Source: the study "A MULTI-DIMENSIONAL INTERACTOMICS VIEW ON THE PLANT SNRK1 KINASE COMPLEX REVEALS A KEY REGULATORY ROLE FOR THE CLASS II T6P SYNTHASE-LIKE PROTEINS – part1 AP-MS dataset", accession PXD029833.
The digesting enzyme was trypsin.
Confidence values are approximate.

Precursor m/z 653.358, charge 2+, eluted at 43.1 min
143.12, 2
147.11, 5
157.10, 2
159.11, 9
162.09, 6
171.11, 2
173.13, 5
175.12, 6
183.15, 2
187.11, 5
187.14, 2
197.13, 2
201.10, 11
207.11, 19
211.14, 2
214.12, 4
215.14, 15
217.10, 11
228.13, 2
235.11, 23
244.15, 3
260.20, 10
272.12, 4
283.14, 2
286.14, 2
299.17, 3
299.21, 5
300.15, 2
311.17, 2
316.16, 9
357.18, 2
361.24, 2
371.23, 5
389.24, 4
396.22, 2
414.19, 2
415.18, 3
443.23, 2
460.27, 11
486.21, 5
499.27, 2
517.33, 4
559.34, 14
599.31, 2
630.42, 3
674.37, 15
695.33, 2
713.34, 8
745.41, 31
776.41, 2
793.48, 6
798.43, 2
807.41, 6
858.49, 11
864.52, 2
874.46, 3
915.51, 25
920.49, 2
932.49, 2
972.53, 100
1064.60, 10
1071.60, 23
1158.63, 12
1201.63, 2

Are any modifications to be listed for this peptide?
Modifications to report: none.

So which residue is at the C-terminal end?
Lysine, symbol K.

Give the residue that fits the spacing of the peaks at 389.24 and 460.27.
They sit 71.03 apart, and that matches alanine (A) (residue mass 71.04).

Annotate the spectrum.
147.11: y1, 260.20: y2, 389.24: y3, 460.27: y4, 559.34: y5, 674.37: y6, 745.41: y7, 858.49: y8, 915.51: y9, 972.53: y10, 1071.60: y11, 1158.63: y12, 235.11: b2, 371.23: y3-H2O, 217.10: b2-H2O, 316.16: b3-H2O, 207.11: a2, 143.12: int(GL-CO), 157.10: int(VG), 159.11: int(SV-CO), 171.11: int(GL), 187.11: int(SV), 214.12: int(VGG), 228.13: int(GGL), 286.14: int(ADV), 299.17: int(GGLA), 300.15: int(LAD), 357.18: int(GLAD), 415.18: int(DVAE)

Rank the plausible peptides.
FSVGGLADVAEIK
Est. probability: 99%
Probably co-isolated: EIAEAYLGVTIK (2+, m/z 653.86): 361.24: y3, 517.33: y5, 630.42: y6, 793.48: y7, 864.52: y8, 1064.60: y10